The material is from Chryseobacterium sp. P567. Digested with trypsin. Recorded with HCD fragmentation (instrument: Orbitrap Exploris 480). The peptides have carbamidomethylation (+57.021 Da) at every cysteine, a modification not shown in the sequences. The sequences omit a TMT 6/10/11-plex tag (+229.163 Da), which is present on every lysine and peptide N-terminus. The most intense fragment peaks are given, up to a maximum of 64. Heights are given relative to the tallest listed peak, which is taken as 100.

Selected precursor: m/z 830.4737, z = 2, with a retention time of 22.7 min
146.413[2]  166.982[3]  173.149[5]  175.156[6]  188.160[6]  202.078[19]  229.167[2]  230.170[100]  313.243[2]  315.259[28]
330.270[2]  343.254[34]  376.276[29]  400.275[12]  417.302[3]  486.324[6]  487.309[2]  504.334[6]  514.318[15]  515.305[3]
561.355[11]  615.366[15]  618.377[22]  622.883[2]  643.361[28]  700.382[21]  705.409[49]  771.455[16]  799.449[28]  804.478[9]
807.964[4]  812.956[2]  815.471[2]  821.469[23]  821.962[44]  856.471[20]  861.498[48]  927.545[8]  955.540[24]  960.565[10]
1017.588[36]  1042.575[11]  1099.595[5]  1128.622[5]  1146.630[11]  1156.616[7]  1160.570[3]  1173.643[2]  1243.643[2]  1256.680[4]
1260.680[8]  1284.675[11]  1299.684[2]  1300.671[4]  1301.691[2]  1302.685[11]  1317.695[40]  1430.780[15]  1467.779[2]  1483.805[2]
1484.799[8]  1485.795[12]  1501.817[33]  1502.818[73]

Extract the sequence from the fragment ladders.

With a charge of 2+, the precursor at m/z 830.4737 amounts to 1658.933 Da as a neutral molecule.

Start at 19.018 (water plus a proton) and follow the y series from the C-terminus:
y1 376.276: +357.258 = K(+229.16)
y2 504.334: +128.058 = Q
y3 561.355: +57.021 = G
y4 618.377: +57.022 = G
y5 705.409: +87.032 = S
y6 804.478: +99.069 = V
y7 861.498: +57.020 = G
y8 960.565: +99.067 = V
y9 1017.588: +57.023 = G
y10 1146.630: +129.042 = E
y11 1260.680: +114.050 = N
y12 1317.695: +57.015 = G
From the final y ion to the whole peptide (MH+): 342.25 = L/I with the terminal +229.16

b series (read from the N-terminus; start 1.007, a proton):
b1 343.254: +342.247 = L/I with the terminal +229.16
b2 400.275: +57.021 = G
b3 514.318: +114.043 = N
b4 643.361: +129.043 = E
b5 700.382: +57.021 = G
b6 799.449: +99.067 = V
b7 856.471: +57.022 = G
b8 955.540: +99.069 = V
b9 1042.575: +87.035 = S
b10 1099.595: +57.020 = G
b11 1156.616: +57.021 = G
b12 1284.675: +128.059 = Q
Step from the final b ion to the whole peptide (MH+ - H2O): 357.25 = K(+229.16)

Match = IGNEGVGVSGGQK, mass (calc.) = 1658.936 Da. The mass differences alone cannot distinguish L from I.

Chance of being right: 99%
Ions assigned:
m/z 376.276: y1
m/z 504.334: y2
m/z 561.355: y3
m/z 618.377: y4
m/z 705.409: y5
m/z 804.478: y6
m/z 861.498: y7
m/z 960.565: y8
m/z 1017.588: y9
m/z 1146.630: y10
m/z 1260.680: y11
m/z 1317.695: y12
m/z 343.254: b1
m/z 400.275: b2
m/z 514.318: b3
m/z 643.361: b4
m/z 700.382: b5
m/z 799.449: b6
m/z 856.471: b7
m/z 955.540: b8
m/z 1042.575: b9
m/z 1099.595: b10
m/z 1156.616: b11
m/z 1284.675: b12
m/z 487.309: y2-NH3
m/z 1128.622: y10-H2O
m/z 1243.643: y11-NH3
m/z 1299.684: y12-H2O
m/z 1300.671: y12-NH3
m/z 315.259: a1
m/z 486.324: a3
m/z 615.366: a4
m/z 771.455: a6
m/z 927.545: a8
m/z 1256.680: a12
m/z 821.469: precursor-H2O^2
m/z 821.962: precursor-NH3^2
m/z 230.170: intact tag